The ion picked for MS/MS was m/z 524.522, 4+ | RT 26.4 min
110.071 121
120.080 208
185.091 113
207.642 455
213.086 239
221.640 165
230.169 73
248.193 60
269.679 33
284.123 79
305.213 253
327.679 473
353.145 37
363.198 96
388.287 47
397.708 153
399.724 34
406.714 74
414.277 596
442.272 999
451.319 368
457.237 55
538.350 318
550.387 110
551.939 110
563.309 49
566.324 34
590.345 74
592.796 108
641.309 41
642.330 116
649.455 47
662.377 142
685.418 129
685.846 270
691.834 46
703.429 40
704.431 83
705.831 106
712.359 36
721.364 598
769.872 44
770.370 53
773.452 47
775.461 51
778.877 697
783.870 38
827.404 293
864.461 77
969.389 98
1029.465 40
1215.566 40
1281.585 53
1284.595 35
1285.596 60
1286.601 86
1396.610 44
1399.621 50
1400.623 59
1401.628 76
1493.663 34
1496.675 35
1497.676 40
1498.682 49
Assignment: [TMTpro]-HPDASVNFSEFSK[TMTpro] and a sodium ion in place of a proton (+21.982 Da), position not fixed by the fragments, 90%
Taxon: Homo sapiens
Fragment assignments: 442.272: b_1, 778.877: y_11++, 721.364: y_10++, 414.277: a_1, 327.679: b_3++, 451.319: y_1, 538.350: y_2, 827.404: y_12++, 685.846: y_9++, 305.213: tag ion, 213.086: int. PD, 120.080: imm F, 221.640: b_1++, 397.708: b_5-H2O++, 685.418: y_3, 110.071: imm H, 642.330: y_8++, 185.091: int. PD-CO, 592.796: y_7++, 705.831: b_10++, 363.198: b_4++, 284.123: int. PDA, 406.714: b_5++, 770.370: y_11-H2O++ M+1, 769.872: y_11-H2O++, 712.359: y_10-H2O++, 269.679: y_2++

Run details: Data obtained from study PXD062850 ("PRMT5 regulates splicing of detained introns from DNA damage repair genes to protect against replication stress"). The sample derives from Homo sapiens. Experimental condition: material: Merkel cell carcinoma cells. Proteins were cut into peptides with trypsin. How were the spectra acquired? On Orbitrap Eclipse, using HCD.